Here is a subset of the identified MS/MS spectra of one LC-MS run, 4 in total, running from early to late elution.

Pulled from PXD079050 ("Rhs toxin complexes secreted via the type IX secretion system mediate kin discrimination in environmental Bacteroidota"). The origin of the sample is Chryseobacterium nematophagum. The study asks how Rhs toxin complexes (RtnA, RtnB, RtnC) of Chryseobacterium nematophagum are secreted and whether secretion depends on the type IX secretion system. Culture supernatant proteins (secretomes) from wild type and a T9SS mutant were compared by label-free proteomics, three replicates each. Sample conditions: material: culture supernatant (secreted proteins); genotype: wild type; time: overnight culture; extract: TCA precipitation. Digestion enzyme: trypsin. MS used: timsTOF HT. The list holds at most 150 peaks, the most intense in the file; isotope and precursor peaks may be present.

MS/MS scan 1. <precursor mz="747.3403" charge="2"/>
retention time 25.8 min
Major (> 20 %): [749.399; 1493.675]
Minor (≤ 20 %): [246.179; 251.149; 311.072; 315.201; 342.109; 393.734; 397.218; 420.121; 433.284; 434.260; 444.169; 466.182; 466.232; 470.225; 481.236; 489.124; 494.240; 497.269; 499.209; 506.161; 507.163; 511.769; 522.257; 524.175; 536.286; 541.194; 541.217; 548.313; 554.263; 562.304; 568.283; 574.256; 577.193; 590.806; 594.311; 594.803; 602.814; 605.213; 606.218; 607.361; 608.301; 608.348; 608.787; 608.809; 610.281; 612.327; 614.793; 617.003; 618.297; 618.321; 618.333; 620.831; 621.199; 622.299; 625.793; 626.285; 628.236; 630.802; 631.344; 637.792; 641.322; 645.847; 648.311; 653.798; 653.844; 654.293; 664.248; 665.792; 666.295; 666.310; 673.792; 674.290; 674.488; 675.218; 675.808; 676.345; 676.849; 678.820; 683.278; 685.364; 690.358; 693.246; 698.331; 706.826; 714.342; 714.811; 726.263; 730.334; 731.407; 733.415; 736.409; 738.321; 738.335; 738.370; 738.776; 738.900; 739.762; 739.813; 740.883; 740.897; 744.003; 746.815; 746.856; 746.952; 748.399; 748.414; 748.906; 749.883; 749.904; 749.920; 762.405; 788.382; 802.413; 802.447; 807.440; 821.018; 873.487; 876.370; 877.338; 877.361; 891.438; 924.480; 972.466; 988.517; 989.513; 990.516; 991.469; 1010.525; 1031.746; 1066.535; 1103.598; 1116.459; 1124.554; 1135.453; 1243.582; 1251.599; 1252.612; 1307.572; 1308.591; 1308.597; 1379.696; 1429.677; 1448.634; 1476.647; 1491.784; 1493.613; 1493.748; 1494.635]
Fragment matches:
b4	506.161
y10^2	568.283
y5	618.321
b5	621.199
y12-CH4SO^2	622.299
y11^2	625.793
b6-CH4SO	628.236
y12^2	654.293
y6	731.407
precursor-H2O^2	738.335
y7	802.447
y8	873.487
b8	876.370
y9	988.517
y12	1307.572
precursor	1493.675
Call: WGDM(ox)DAALADKER 0.90

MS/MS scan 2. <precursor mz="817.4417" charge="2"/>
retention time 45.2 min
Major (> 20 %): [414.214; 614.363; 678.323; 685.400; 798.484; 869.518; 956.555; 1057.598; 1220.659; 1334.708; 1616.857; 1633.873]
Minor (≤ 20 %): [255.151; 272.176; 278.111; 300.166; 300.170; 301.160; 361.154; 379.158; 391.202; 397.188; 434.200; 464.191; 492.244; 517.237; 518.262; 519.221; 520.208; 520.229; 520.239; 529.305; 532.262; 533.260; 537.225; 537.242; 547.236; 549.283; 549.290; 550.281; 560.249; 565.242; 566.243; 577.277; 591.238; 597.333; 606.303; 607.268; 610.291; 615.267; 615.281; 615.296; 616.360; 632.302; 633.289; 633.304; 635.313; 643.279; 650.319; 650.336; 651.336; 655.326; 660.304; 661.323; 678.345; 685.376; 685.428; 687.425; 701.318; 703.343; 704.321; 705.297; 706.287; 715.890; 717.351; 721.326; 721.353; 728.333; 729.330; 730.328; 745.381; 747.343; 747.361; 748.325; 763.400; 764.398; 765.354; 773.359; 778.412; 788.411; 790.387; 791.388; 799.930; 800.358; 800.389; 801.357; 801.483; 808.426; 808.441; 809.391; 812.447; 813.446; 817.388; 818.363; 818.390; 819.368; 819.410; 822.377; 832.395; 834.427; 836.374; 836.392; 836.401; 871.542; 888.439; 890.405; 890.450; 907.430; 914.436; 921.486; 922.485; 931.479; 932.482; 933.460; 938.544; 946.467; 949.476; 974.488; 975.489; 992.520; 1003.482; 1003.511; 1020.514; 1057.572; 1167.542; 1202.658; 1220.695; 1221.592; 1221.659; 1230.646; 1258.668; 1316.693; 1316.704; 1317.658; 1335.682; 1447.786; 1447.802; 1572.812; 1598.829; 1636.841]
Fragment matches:
a2	272.176
int(NY)	278.111
b2	300.170
int(NYT)	379.158
b3-NH3	397.188
b3	414.214
int(INYT)	492.244
y11^2	529.305
a4	549.283
a4+i	550.281
b4-NH3	560.249
b4	577.277
y6-NH3	597.333
y6	614.363
b5	678.323
y7	685.400
y14-NH3^2	715.890
b6-H2O	747.343
b6-NH3	748.325
b6	765.354
y8	798.484
precursor-H2O^2	808.426
b7	836.392
y9	869.518
a8	921.486
a8+i	922.485
y10-H2O	938.544
b8	949.476
y10	956.555
a9	992.520
b9-NH3	1003.482
b9	1020.514
y11	1057.598
y12-H2O	1202.658
y12	1220.659
y12+i	1221.659
y13-H2O	1316.704
y13	1334.708
y14	1447.786
precursor	1633.873
Call: WINYTSAIAPAGLTR 0.99

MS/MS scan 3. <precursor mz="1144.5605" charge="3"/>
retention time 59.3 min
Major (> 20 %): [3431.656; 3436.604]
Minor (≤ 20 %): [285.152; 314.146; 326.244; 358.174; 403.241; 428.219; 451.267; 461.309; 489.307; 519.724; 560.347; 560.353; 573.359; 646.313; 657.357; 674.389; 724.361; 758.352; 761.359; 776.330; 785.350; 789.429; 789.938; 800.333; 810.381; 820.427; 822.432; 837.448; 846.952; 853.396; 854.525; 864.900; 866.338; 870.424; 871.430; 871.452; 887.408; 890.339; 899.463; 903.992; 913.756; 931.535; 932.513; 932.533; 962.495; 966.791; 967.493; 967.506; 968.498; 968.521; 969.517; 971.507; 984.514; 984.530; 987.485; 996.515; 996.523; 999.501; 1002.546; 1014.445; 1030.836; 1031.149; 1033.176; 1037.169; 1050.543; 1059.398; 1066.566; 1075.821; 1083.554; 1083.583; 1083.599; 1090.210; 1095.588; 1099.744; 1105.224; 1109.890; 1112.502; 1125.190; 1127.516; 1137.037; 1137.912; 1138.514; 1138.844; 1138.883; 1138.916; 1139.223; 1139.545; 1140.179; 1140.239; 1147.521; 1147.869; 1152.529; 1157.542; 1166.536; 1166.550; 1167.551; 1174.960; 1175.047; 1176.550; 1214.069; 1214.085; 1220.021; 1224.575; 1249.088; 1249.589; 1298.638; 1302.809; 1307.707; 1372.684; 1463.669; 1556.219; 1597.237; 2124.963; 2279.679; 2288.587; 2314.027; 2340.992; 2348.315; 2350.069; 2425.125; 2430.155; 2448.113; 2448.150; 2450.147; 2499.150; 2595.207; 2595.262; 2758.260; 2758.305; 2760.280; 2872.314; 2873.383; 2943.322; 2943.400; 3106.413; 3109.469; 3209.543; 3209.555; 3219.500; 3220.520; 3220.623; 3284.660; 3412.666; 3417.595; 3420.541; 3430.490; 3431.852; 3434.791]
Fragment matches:
b3	326.244
y7^2	428.219
a4	461.309
b4	489.307
b5	560.347
b6-NH3	657.357
b6	674.389
b7-NH3	820.427
b7	837.448
y16-H2O^2	887.408
b8-NH3	967.493
b8	984.514
b9-NH3	1066.566
b9	1083.583
precursor-NH3^3	1138.883
precursor-NH3^3+i	1139.223
y21-NH3^2	1166.536
y21^2	1175.047
y22^2	1224.575
y11-H2O	1298.638
y26-NH3^2	1463.669
y22-H2O	2430.155
y22	2448.150
y23	2595.207
y24	2758.260
y25	2872.314
y26	2943.322
y27	3106.413
b28	3209.555
y28	3219.500
y28+i	3220.520
precursor	3431.656
Call: LVIYANYFVPQGQFTDDSGNPHIKEEFVGF 0.90

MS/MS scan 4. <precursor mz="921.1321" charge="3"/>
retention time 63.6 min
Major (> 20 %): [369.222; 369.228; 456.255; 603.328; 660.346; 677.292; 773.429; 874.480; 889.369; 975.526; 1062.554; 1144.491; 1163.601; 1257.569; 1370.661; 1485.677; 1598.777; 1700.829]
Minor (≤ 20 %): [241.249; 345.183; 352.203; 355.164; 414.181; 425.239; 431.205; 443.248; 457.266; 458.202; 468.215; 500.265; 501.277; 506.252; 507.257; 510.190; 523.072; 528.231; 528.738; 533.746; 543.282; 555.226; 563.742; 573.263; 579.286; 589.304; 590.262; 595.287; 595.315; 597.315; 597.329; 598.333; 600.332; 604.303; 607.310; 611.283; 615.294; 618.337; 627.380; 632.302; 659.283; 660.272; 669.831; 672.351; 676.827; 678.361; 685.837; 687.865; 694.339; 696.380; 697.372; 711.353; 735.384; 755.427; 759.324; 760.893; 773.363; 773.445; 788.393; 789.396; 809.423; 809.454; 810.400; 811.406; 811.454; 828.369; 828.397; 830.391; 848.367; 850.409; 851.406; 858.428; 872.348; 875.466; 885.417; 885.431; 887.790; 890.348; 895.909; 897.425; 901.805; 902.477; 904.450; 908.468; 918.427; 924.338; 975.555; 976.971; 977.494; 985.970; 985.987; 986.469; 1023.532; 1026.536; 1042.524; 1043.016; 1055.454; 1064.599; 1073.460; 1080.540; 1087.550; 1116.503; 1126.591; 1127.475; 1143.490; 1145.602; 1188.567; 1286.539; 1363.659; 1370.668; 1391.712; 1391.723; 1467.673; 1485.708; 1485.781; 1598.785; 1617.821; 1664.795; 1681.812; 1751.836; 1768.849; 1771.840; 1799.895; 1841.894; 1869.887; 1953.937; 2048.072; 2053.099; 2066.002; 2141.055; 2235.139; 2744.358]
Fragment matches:
y3-NH3	352.203
y3	369.222
int(LDLT)	443.248
y4	456.255
b5-H2O	458.202
b6	590.262
y5	603.328
b7-H2O	659.283
b7-NH3	660.272
y6	660.346
b7	677.292
y7-H2O	755.427
y7	773.429
y15^2	809.454
b9-NH3	872.348
y8	874.480
b9	889.369
y9	975.526
b11-H2O	1055.454
y10	1062.554
b11	1073.460
a12	1116.503
b12-NH3	1127.475
b12	1144.491
y11-H2O	1145.602
y11	1163.601
b13	1257.569
b14	1370.661
y13	1391.712
b15-H2O	1467.673
b15	1485.677
b16	1598.777
b17-H2O	1681.812
b18-H2O	1768.849
b19-H2O	1869.887
b22-H2O	2141.055
Call: IGM(ox)GTNSPDPSAILDLTSTTLGFSPPR 0.99